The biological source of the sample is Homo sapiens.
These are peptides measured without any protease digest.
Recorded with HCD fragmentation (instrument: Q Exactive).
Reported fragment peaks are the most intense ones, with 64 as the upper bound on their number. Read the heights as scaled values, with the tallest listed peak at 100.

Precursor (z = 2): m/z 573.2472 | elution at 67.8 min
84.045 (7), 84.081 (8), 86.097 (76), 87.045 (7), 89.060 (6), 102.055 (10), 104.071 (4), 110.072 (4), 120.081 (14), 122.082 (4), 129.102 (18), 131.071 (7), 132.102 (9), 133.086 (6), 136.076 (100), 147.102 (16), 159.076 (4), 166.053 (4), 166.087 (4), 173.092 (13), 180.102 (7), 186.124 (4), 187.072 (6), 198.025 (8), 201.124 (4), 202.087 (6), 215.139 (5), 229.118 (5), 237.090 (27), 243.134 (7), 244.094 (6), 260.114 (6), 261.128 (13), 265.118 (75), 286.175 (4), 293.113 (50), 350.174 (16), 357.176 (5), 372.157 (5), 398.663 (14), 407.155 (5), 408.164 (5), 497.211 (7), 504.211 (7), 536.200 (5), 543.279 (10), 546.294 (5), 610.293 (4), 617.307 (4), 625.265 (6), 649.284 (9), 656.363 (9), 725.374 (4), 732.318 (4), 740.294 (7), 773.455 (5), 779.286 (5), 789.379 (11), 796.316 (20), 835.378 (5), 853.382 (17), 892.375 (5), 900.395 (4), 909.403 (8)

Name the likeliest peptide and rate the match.
YENELM(+15.99)LMS (confidence 99%)

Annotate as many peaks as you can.
84.045 imm. E-H2O; 86.097 imm. L/I; 102.055 imm. E; 136.076 imm. Y; 215.139 internal EL-CO; 237.090 y2; 243.134 internal EL; 244.094 internal EN; 261.128 internal LM(+15.99); 265.118 a2; 293.113 b2; 350.174 y3; 357.176 internal NEL; 407.155 b3; 497.211 y4; 504.211 internal NELM(+15.99); 536.200 b4; 546.294 y5-CH4SO; 610.293 y5; 649.284 b5; 732.318 b6-CH4SO; 779.286 b6-NH3; 789.379 y7-CH4SO; 796.316 b6; 835.378 y7-H2O; 853.382 y7; 892.375 b7-NH3; 909.403 b7

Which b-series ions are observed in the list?
b2, b3, b4, b5, b6 and b7.

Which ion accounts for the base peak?
The ion at m/z 136.076 is imm. Y, corresponding to the immonium ion of tyrosine.

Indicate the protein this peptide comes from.
Coatomer subunit zeta-2 (COPZ2, Q9P299), residues 117 to 125.

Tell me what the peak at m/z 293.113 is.
Ion b2 is the peak at m/z 293.113: the first 2 residues (YE), charge 1+.